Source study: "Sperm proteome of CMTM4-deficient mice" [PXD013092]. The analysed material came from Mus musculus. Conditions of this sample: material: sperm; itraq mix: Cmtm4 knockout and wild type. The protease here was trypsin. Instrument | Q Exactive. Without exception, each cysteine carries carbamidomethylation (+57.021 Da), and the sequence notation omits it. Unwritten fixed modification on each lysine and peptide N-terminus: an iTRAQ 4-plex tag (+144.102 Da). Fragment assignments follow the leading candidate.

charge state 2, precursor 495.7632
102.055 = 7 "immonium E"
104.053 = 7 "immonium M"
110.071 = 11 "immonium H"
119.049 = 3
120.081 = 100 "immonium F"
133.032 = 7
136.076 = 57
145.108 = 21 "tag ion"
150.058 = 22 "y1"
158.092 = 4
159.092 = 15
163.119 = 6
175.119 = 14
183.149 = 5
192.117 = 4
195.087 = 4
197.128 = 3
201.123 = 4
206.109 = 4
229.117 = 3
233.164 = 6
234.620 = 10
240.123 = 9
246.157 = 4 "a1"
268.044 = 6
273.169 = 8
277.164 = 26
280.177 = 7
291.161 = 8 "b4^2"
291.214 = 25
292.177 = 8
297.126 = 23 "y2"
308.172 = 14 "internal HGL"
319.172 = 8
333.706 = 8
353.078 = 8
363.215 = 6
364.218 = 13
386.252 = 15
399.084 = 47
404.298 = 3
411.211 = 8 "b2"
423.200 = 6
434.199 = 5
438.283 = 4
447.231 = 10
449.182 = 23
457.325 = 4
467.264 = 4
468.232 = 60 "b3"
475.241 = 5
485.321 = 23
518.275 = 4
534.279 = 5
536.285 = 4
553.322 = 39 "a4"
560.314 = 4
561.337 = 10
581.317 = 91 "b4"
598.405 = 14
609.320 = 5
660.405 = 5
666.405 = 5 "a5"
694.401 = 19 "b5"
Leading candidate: EHGLIFM (0.90)
Mods: only the fixed ones
Precursor error: -0.8 ppm
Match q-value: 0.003
Measured neutral mass: 989.512 Da
Termini: one end was not made by the enzyme
Residues whose order the peaks leave open: E1-H2